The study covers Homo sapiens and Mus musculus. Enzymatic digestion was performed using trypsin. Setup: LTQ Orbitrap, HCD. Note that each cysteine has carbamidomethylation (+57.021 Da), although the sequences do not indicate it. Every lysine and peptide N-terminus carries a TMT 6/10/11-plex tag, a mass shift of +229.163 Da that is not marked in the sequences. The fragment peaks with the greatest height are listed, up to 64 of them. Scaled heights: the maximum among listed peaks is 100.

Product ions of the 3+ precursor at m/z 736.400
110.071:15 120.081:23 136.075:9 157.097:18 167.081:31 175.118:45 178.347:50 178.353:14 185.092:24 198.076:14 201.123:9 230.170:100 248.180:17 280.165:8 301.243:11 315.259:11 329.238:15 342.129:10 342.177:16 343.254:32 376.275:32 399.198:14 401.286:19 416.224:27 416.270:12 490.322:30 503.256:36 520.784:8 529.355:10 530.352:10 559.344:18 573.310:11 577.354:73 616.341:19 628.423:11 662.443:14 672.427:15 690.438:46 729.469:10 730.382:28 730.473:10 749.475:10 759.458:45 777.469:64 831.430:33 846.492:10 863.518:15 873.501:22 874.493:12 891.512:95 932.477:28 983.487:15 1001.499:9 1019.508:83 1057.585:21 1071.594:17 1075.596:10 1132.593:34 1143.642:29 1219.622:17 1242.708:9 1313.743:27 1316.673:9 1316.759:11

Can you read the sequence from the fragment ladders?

Neutral mass 2206.178 Da (precursor m/z 736.400, 3+).

y series (read from the C-terminus; start 19.018, water plus a proton):
y1 175.118: +156.100 = R
y ion 416.224: +241.106 = unidentified residues
y ion 503.256: +87.032 = S
y ion 616.341: +113.085 = L/I
y ion 730.382: +114.041 = N
y ion 831.430: +101.048 = T
y ion 932.477: +101.047 = T
y ion 1019.508: +87.031 = S
y ion 1132.593: +113.085 = L/I
y ion 1219.622: +87.029 = S
y ion 1316.673: +97.051 = P
From the last y ion to the whole peptide (MH+): 890.51 = unidentified residues

b ions read from the N-terminal end; the starting point is a proton (1.007):
b1 343.254: +342.247 = L/I with the terminal +229.16
b2 490.322: +147.068 = F
b3 577.354: +87.032 = S
b4 690.438: +113.084 = L/I
b5 777.469: +87.031 = S
b6 891.512: +114.043 = N
b8 1075.596: +184.084 = a gap that could be P + S

Sequence with mass gaps: LFSLSNPSLSTTNLS[241.106]R. Read L as L or I.

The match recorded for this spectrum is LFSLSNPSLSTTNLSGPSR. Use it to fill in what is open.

The gap of 241.106 is GPS, calculated 241.106.
Its calculated mass is 2206.180 Da, and the precursor gives 2206.178.

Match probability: 0.99
Annotation: imm(F) = 120.081, PS-CO internal = 157.097, PS-H2O internal = 167.081, y1 = 175.118, PS internal = 185.092, SL internal = 201.123, whole tag = 230.170, a1 = 315.259, y3-NH3 = 342.177, b1 = 343.254, y4-NH3 = 399.198, y4 = 416.224, b2 = 490.322, y5 = 503.256, b3-H2O = 559.344, b3 = 577.354, y6 = 616.341, a4 = 662.443, b4-H2O = 672.427, b4 = 690.438, y7 = 730.382, a5 = 749.475, b5-H2O = 759.458, b5 = 777.469, y8 = 831.430, a6 = 863.518, b6-H2O = 873.501, b6-NH3 = 874.493, b6 = 891.512, y9 = 932.477, y10-H2O = 1001.499, y10 = 1019.508, b8-H2O = 1057.585, b8 = 1075.596, y11 = 1132.593, y12 = 1219.622, y13 = 1316.673
Further peaks fit a co-eluting peptide: VSIVTPEDILR (2+, m/z 735.94): y3 = 401.286, b2 = 416.270, b3 = 529.355, b4 = 628.423, b5 = 729.469